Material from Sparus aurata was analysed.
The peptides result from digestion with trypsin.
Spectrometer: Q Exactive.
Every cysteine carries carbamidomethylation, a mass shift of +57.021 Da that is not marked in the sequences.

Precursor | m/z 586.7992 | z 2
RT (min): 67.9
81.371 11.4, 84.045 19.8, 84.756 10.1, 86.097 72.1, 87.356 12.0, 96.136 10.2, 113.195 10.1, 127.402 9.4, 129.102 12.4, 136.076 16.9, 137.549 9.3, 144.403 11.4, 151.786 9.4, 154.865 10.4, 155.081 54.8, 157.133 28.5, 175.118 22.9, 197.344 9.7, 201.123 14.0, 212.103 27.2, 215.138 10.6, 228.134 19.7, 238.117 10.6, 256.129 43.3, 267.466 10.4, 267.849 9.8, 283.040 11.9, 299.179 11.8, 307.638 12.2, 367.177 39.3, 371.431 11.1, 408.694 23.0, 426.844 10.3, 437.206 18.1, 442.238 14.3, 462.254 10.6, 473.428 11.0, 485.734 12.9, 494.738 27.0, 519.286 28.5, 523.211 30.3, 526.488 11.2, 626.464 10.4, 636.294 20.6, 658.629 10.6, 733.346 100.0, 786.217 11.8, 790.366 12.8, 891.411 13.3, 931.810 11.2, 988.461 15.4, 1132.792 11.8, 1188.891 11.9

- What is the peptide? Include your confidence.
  {"ALPGTPLGCMR": "confident"}

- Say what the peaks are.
  175.118 y1 +R, 523.211 y4 +GCM, 636.294 y5 +L, 733.346 y6 +P, 367.177 y6^2+, 891.411 y8 +GT, 988.461 y9 +P, 494.738 y9^2+, 408.694 y7-18^2+, 437.206 y8-18^2+, 485.734 y9-18^2+, 519.286 b6-18, 157.133 a2, 155.081 internal-PG, 238.117 internal-PGT-18, 256.129 internal-PGT, 86.097 imm(L/I)

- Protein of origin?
  Zgc:162297 (zgc:162297, A0A671U2T2), residues 22 to 32.

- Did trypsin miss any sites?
  Zero.

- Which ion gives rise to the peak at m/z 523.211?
  The m/z 523.211 peak is y4, meaning the last 4 residues (GCMR), charge 1+.

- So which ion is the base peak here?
  The peak at m/z 733.346 is y6: the last 6 residues (PLGCMR), charge 1+.